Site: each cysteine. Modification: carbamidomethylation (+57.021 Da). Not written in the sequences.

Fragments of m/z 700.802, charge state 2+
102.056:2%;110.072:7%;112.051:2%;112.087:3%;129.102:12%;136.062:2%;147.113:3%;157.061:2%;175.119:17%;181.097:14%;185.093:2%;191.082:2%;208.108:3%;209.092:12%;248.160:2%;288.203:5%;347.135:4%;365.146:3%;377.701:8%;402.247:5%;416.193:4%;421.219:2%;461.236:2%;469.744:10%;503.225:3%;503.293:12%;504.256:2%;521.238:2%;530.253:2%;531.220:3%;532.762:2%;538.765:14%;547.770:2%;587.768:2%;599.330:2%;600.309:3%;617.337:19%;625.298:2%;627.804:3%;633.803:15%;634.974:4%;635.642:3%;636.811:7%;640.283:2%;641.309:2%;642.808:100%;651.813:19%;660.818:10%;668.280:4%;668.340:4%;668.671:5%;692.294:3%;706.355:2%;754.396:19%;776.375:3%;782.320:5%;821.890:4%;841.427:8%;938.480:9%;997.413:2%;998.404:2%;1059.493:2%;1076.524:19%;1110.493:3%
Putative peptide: no confident match

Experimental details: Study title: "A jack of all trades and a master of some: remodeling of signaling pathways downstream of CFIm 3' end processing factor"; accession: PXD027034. Origin (species): Homo sapiens. Data were collected on Q Exactive HF.